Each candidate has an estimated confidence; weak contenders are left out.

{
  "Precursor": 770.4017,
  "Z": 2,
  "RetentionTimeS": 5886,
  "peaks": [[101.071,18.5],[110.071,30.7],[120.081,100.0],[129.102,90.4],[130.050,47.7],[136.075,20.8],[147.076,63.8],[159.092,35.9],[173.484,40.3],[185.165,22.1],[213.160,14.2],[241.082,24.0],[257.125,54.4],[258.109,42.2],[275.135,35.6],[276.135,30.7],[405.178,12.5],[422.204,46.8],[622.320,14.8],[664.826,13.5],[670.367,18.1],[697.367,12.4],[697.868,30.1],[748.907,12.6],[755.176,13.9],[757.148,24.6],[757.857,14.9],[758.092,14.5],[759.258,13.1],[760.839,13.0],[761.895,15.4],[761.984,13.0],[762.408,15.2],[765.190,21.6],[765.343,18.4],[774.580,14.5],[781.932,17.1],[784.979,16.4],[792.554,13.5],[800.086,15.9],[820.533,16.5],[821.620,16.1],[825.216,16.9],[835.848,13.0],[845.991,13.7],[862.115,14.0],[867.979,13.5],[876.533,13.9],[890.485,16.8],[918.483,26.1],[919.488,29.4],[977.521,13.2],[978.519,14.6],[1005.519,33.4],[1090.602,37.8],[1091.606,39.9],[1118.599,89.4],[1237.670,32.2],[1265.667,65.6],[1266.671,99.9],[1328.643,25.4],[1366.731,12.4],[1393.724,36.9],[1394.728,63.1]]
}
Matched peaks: 147.076 -> y1 +Q, 275.135 -> y2 +Q, 422.204 -> y3 +F, 622.320 -> y5 +SL, 213.160 -> b2 +VL, 670.367 -> b5 +WDR, 918.483 -> b7 +TF, 1005.519 -> b8 +S, 1118.599 -> b9 +L, 1265.667 -> b10 +F, 1393.724 -> b11 +Q, 697.367 -> b11++, 130.050 -> y1-NH3, 257.125 -> y2-H2O, 258.109 -> y2-NH3, 405.178 -> y3-NH3, 185.165 -> a2, 890.485 -> a7, 977.521 -> a8, 1090.602 -> a9, 1237.670 -> a10, 761.895 -> p-NH3++, 101.071 -> Q immonium, 120.081 -> F immonium, 159.092 -> W immonium, 919.488 -> b7 isotope, 978.519 -> a8 isotope, 1091.606 -> a9 isotope, 1266.671 -> b10 isotope
Plausible peptides:
* VLWDRTFSLFQQ [confident, 99%]
Modifications: none | Elemental formula: C73H106N18O19 | Calculated mass: 1538.7882 Da | Explained intensity: 59% | Backbone bonds with an ion: 7 of 11 | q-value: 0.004 | Protein's organism: Homo sapiens | Observed mass: 1538.789 Da | Order taken from the database: V1-L2, W3-R5, T6-F7

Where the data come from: This sample is of Homo sapiens origin. Experimental condition: run type: fraction series; strain: SK-N-MC expressing HLA-A*02:01; material: cells; health: Ewing sarcoma; treatment: interferon gamma; dose: 100 IU/mL; time: 24 h; extract: HLA class I peptides (bb7.2 immunoprecipitation); fraction: 10. The peptides were measured without protease digestion. The spectra come from Orbitrap Fusion, and fragmentation was by HCD.